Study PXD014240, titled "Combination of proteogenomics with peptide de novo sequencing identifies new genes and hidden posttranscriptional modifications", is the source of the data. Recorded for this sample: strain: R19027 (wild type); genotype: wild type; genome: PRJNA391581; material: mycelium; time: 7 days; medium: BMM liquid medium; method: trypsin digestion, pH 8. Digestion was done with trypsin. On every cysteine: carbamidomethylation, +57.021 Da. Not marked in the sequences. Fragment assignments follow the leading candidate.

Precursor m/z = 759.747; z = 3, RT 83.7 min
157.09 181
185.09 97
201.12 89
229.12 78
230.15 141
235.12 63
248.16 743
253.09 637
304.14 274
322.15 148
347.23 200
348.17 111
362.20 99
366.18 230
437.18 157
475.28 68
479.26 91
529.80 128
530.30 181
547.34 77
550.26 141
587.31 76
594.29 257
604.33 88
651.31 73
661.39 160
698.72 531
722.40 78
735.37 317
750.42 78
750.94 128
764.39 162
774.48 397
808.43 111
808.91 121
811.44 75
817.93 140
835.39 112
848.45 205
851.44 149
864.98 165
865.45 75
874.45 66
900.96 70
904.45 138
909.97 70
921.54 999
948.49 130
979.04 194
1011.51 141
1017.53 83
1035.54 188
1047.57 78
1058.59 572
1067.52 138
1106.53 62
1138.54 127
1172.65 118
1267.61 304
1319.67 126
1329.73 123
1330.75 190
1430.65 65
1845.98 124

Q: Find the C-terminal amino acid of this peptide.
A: The residue is lysine (K).

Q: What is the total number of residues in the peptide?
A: Length: 21 residues.

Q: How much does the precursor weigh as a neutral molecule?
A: From (m/z − 1.00728) × 3 we get 2276.219 Da.

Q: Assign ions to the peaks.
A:
ion	m/z
a2	157.09
b2	185.09
internal SL	201.12
internal DI	229.12
y2-H2O	230.15
internal PH	235.12
y2	248.16
internal HD	253.09
b3-H2O	304.14
b3	322.15
y3	347.23
internal HDI	366.18
b4	437.18
internal HDII	479.26
y9 2+	529.80
y5	547.34
b5	550.26
y6	661.39
y14 2+	750.42
y7	774.48
b15 2+	808.91
b8	835.39
b17-NH3 2+	900.96
y8	921.54
b9	948.49
y9	1058.59
b11	1106.53
y12	1329.73

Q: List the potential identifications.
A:
* SPHDIIDGIGTLHFLNSLVTK (99%)